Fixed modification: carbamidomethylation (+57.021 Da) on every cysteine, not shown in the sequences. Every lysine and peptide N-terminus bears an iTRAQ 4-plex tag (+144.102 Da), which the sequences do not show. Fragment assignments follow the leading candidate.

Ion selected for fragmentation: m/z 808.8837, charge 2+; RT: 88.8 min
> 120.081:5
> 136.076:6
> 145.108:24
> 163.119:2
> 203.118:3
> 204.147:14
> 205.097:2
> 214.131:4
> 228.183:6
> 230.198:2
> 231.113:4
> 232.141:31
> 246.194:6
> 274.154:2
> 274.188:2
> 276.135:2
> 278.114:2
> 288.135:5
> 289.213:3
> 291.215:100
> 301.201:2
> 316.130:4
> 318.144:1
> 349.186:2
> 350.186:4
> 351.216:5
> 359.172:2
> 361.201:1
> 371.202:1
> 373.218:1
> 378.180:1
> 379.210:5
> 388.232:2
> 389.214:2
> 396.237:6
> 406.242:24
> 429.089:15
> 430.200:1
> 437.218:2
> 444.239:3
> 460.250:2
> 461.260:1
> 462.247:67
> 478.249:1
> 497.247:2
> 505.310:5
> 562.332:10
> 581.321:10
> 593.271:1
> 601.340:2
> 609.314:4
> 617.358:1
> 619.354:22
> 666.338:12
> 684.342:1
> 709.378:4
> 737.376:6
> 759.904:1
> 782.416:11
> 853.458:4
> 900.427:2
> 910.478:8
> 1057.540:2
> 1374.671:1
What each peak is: 120.08 [immonium F] | 136.08 [immonium Y] | 145.11 [whole tag] | 204.15 [a1] | 205.10 [internal FG] | 232.14 [b1] | 274.19 [y1-NH3] | 276.14 [internal FGA] | 278.11 [internal YGG] | 291.22 [y1] | 351.22 [a2] | 361.20 [b2-H2O] | 379.21 [b2] | 388.23 [y2-H2O] | 389.21 [y2-NH3] | 406.24 [y2] | 462.25 [b3-H3PO4] | 505.31 [y3] | 562.33 [y4] | 601.34 [y5-H2O] | 609.31 [b4-H3PO4] | 619.35 [y5] | 666.34 [b5-H3PO4] | 737.38 [b6-H3PO4] | 782.42 [y6] | 853.46 [y7] | 910.48 [y8] | 1057.54 [y9]
Leading candidate: SFT[Phospho]FGAYGGVDK
Confidence: 99%
Close rivals: none in contention
Modifications: phosphorylation on T3; Elemental formula: C66[13C]6H106N15[15N]2O23P; Calculated mass: 1615.7527 Da; Precursor mass error: +0.1 ppm; Bonds covered: 11 of 11; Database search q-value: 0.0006; Protein match: Isoform 4 of Rap1 GTPase-activating protein 1 (RAP1GAP, P47736-4); Location: 7-18; Taxon: Homo sapiens; Neutral mass: 1615.753 Da; Residues the ladder does not order: none

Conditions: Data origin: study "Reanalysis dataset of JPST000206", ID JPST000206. Sample source (organism): Homo sapiens. Quantitative phosphoproteomics comparing a metastatic clone of the colorectal cancer cell line HCT116 with its non-metastatic parent clone. The proteins had been digested by trypsin. The peptides were measured on LTQ Orbitrap Velos.